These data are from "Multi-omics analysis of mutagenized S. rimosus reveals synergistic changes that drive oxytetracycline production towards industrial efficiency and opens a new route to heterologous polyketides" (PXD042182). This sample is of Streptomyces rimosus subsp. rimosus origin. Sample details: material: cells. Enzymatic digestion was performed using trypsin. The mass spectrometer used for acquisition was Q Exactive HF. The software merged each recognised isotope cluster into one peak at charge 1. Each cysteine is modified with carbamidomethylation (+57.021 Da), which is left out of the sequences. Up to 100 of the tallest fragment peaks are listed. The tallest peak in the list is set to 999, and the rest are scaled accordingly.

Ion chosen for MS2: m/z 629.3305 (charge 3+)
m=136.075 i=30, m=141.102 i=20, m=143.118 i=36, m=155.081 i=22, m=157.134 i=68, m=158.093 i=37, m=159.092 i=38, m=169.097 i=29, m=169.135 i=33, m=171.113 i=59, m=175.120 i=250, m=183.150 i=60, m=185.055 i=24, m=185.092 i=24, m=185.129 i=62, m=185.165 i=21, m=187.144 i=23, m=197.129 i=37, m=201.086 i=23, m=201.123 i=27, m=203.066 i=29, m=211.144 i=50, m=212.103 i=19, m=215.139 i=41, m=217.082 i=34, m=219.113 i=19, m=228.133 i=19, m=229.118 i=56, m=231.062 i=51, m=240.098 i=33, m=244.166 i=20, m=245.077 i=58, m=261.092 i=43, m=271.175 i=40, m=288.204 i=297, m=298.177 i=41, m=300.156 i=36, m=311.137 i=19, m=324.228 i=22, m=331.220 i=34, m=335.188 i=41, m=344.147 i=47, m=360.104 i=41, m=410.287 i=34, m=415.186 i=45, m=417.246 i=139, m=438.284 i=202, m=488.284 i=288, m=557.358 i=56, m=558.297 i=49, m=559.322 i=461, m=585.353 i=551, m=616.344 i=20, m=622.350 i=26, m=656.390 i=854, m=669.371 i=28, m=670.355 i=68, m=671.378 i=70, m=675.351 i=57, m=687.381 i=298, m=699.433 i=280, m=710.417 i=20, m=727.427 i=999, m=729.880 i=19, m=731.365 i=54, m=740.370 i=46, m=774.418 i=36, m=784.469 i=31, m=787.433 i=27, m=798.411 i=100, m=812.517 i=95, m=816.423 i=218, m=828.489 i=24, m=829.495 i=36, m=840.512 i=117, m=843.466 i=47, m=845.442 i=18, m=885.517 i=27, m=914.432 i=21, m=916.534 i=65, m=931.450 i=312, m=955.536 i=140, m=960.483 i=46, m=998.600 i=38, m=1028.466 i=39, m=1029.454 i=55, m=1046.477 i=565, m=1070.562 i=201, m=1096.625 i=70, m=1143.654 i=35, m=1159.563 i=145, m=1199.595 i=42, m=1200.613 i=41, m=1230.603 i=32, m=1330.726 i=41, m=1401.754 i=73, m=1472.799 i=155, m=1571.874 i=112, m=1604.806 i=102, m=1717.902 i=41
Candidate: RAPLFAALDDEQAAELR
Assignment confidence: confident
Also possible: -
Mods: none | Monoisotopic mass: 1884.9694 Da | Mass error: +0.2 ppm | Explained intensity: 79% | Cleavages seen: 13 of 16 | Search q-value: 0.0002 | From protein: cAMP receptor protein (crp5, A0ABY3Z127) | Position in protein: 7-23 | Species: Streptomyces rimosus | Precursor neutral mass: 1884.970 Da
Peak assignments: y(1) = 175.120, y(2) = 288.204, y(3) = 417.246, y(4) = 488.284, y(5) = 559.322, y(6) = 687.381, y(7) = 816.423, y(8) = 931.450, y(9) = 1046.477, y(10) = 1159.563, y(11) = 1230.603, b(4) = 438.284, b(5) = 585.353, b(6) = 656.390, b(7) = 727.427, b(8) = 840.512, b(9) = 955.536, b(10) = 1070.562, y(1)-NH3 = 158.093, y(2)-NH3 = 271.175, y(6)-H2O = 669.371, y(6)-NH3 = 670.355, y(6)-H2O²⁺ = 335.188, y(7)-H2O = 798.411, y(8)-NH3 = 914.432, y(9)-H2O = 1028.466, y(9)-NH3 = 1029.454, a(4) = 410.287, a(5) = 557.358, a(7) = 699.433, a(8) = 812.517, internal-AP-CO = 141.102, internal-AL-CO = 157.134, internal-AP = 169.097, internal-PL-CO = 183.150, internal-AL = 185.129, internal-AE = 201.086, internal-LD-CO = 201.123, internal-DD-CO = 203.066, internal-PL = 211.144, internal-DE-CO = 217.082, internal-FA = 219.113, internal-LD = 229.118, internal-DD = 231.062, internal-DE = 245.077, internal-ALD = 300.156, internal-LDD = 344.147, internal-DDE = 360.104, internal-ALDD = 415.186